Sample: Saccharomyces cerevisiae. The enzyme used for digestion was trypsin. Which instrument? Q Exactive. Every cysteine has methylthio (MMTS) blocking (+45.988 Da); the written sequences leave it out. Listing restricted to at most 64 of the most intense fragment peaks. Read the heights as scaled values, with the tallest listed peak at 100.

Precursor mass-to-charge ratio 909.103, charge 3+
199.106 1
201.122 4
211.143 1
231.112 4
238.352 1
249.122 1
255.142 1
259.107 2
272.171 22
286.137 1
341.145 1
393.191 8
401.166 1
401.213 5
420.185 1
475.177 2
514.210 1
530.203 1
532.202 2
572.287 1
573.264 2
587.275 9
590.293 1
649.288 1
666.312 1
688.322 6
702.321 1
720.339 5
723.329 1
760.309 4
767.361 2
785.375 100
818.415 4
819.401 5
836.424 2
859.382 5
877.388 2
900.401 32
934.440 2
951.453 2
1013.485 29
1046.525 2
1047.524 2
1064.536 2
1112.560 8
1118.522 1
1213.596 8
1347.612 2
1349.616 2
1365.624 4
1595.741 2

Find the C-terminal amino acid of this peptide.
R = arginine.

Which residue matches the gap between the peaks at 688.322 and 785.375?
The distance between the peaks is 97.053, which fits the residue mass of proline (P), 97.053.

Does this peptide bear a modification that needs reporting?
Nope.

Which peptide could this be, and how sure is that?
GLFGNTFVDLGDEFTVLDPTGEEPR, probability 99%

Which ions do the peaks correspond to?
y7 (785.375), y8 (900.401), y9 (1013.485), y2 (272.171), y5 (587.275), y10 (1112.560), y7 2+ (393.191), y11 (1213.596), y6 (688.322), b8-NH3 (819.401), y3 (401.213), TF-H2O internal (231.112), TV internal (201.122), b8-H2O (818.415), b13 (1365.624), b6-NH3 (573.264), b15-H2O (1595.741), b8 (836.424), b9 (951.453), b10 (1064.536), b10-H2O isotope (1047.524), b10-H2O (1046.525), y7-H2O (767.361), b13-H2O (1347.612), y2-NH3 (255.142), DLG internal (286.137), DLGD internal (401.166), PTGEE internal (514.210), TF internal (249.122), PT internal (199.106), FGNT internal (420.185), b6 (590.293)